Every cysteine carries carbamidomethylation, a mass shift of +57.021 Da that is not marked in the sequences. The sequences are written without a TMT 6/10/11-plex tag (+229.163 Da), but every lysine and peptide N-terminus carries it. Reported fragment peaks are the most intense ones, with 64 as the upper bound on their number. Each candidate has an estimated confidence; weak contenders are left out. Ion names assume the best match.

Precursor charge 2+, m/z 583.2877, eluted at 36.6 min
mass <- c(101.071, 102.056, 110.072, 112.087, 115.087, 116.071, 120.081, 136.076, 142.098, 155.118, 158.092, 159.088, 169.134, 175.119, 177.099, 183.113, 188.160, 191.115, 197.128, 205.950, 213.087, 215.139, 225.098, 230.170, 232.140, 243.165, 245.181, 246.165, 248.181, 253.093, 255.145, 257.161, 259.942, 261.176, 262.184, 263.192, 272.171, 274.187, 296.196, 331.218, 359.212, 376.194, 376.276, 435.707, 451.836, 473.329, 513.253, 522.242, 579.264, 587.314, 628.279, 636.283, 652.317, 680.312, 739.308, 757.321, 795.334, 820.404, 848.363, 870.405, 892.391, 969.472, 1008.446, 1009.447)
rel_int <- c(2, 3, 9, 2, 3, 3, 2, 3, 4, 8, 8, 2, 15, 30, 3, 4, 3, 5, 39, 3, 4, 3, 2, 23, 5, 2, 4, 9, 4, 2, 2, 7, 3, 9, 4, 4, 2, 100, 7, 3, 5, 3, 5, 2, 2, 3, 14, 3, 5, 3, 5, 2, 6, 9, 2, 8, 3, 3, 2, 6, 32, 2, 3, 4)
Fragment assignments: 175.12 y1 +R, 274.19 y2 +V, 587.31 y5 +TPD, 359.21 b1 +E, 522.24 b2 +M[+31.9898], 579.26 b3 +G, 680.31 b4 +T, 892.39 b6 +PD, 158.09 y1-NH3, 257.16 y2-NH3, 331.22 a1, 652.32 a4, 213.09 internal PD, 102.06 Imm-E, 112.09 Imm-R-NH3, 230.17 tag ion
Call: EM[+31.9898]GTPDVR
Assignment confidence: high, 90%
PTMs: dioxidation on M2 | Elemental formula: C44[13C]4H81N12[15N]O18S | Precursor error: -3.4 ppm | Share of listed intensity explained: 50% | Bond coverage: 6 of 7 | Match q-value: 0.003 | Residues the ladder does not order: P5-D6

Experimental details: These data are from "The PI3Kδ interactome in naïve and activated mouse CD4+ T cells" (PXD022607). Organism: Mus musculus. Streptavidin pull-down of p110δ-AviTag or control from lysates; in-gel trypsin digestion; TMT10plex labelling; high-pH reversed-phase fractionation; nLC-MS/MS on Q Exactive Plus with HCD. The sample: material: CD4+ T cell blasts; extract: streptavidin affinity purification; mixed: p110δ-AviTag vs control pull-down, unstimulated vs TCR-stimulated. For digestion, trypsin was used. Note that the data were acquired on Q Exactive Plus with HCD fragmentation.